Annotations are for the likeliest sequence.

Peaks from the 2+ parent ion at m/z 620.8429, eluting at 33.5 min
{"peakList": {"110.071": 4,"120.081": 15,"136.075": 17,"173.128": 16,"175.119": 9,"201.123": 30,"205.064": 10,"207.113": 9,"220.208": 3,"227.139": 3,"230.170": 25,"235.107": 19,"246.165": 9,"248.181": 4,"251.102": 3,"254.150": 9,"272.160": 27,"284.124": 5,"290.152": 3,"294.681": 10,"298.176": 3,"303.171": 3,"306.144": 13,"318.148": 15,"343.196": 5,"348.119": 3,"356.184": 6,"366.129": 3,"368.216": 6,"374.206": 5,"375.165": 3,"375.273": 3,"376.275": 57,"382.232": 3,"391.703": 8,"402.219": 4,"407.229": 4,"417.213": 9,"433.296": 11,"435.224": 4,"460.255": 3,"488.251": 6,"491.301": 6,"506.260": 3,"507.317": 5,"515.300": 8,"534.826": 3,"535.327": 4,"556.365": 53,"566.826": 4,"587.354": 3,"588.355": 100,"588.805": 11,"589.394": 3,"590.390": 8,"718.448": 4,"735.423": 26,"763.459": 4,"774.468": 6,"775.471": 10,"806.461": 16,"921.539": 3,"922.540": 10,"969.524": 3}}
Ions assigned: [(376.28, "y1 +K(+229.16)"), (491.30, "y2 +D"), (588.36, "y3 +P"), (735.42, "y4 +F"), (368.22, "y4^2+"), (806.46, "y5 +A"), (969.52, "y6 +Y"), (201.12, "b2 +SL"), (272.16, "b3 +A"), (435.22, "b4 +Y"), (506.26, "b5 +A"), (254.15, "b3-H2O"), (417.21, "b4-H2O"), (488.25, "b5-H2O"), (173.13, "a2"), (407.23, "a4"), (207.11, "AY-CO internal"), (235.11, "AY internal"), (306.14, "AYA internal"), (120.08, "imm. F"), (136.08, "imm. Y"), (230.17, "whole tag")]
Interpretation: SLAYAFPDK(+229.16)
Match probability: 99%
PTMs: a TMT 6/10/11-plex tag on K9; Calculated mass: 1239.6702 Da; Error: +0.8 ppm; Explained intensity: 60%; Bonds covered: 7 of 8; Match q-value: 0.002; From protein: DNA-binding protein (DQK91_02455, A0A6P1ZLI1); Taxon: Oceanidesulfovibrio marinus; Precursor neutral mass: 1239.671 Da; Order taken from the database: S1-L2

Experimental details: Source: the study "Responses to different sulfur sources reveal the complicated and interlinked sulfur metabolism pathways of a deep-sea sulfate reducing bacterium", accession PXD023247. Origin (species): Oceanidesulfovibrio marinus. Recorded for this sample: run type: fraction series; strain: CS1; material: cells. Proteins were proteolysed with trypsin. Mass spectrometer Q Exactive Plus, fragmentation HCD.